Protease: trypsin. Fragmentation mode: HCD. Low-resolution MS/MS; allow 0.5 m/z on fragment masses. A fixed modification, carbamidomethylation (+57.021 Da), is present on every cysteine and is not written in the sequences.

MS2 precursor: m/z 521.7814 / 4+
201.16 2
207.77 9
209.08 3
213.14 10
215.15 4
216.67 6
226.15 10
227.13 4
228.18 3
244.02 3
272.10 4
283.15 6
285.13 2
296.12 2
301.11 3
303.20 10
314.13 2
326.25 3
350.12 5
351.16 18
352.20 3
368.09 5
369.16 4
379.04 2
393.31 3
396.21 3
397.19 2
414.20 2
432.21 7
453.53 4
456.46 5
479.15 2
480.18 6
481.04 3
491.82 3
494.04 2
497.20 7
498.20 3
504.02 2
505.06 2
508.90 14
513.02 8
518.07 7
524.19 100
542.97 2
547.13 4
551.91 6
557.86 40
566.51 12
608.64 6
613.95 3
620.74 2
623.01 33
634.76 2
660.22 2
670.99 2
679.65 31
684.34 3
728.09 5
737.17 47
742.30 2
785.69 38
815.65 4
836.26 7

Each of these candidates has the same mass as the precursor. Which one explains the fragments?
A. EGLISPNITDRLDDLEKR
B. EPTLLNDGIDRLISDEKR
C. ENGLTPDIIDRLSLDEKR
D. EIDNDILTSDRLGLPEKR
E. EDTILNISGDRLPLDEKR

The peptide is ENGLTPDIIDRLSLDEKR (C). Matches among the b and y ions: 6 for A, 9 for B, 20 for C, 5 for D and 9 for E.

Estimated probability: 99%
Peak annotations: 207.77 [b4++ or y3-H2O++] | 226.15 [b2-H2O] | 244.02 [b2] | 283.15 [b3-H2O] | 301.11 [b3] | 303.20 [y2] | 396.21 [b4-H2O] | 432.21 [y3] | 508.90 [y8++] | 524.19 [y13+++] | 557.86 [y14+++] | 566.51 [y9++] | 623.01 [y10++] | 679.65 [y11++] | 737.17 [y12++] | 785.69 [y13++]